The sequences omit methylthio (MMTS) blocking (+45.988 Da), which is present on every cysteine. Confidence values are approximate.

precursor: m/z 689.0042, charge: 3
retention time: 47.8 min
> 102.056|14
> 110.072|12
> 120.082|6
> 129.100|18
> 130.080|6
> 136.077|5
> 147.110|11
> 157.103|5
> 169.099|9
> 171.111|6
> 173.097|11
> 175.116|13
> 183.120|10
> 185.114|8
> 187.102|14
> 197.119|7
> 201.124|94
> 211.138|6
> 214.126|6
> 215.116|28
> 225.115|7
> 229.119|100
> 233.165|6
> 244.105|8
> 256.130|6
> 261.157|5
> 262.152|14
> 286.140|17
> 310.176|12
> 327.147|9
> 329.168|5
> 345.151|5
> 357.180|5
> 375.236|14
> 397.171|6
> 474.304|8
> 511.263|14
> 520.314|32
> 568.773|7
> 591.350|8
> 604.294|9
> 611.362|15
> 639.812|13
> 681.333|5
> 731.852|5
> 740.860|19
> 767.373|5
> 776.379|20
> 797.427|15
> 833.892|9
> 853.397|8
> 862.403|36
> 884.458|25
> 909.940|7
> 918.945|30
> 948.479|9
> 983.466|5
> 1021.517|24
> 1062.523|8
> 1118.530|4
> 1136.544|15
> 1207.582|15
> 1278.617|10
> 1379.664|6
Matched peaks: 229.119 b2; 201.124 a2; 862.403 y17(2+); 918.945 y18(2+); 884.458 y8; 1021.517 y9; 776.379 y15(2+); 740.860 y14(2+); 286.140 int LGD; 797.427 y7; 1136.544 y10; 1207.582 y11; 611.362 y5; 375.236 y3; 511.263 y9(2+); 102.056 E immonium; 262.152 y2; 639.812 y12(2+); 175.116 y1; 110.072 H immonium; 1278.617 y12; 833.892 y16(2+); 604.294 y11(2+); 853.397 y17-H2O(2+); 474.304 y4; 909.940 y18-H2O(2+); 568.773 y10(2+); 171.111 int LG; 1379.664 y13; 767.373 y15-H2O(2+); 731.852 y14-H2O(2+); 681.333 y13-H2O(2+); 983.466 y19(2+); 1118.530 y10-H2O
Sequence: VELGDATTAADHSGEHVISR, very strong
PTMs: none; Elemental formula: C85H137N27O33; Calculated mass: 2063.9872 Da; Cleavages seen: 18 of 19; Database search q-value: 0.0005; Protein: Pyrophosphate--fructose 6-phosphate 1-phosphotransferase subunit alpha (PFP-ALPHA, M1CV13); Residues: 36-55; Order not shown by the fragments: G14-E15
Probable second peptide in the scan: VDVNGDNAAPLYK, 2+, precursor 688.35. Ions: 310.176 y2; 520.314 y4; 591.350 y5; 948.479 y9; 1062.523 y10

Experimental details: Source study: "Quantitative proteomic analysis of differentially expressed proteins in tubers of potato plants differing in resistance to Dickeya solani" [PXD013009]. The origin of the sample is Solanum tuberosum. The sample: material: tuber tissue. Enzymatic digestion was performed using trypsin. Source instrument: Q Exactive.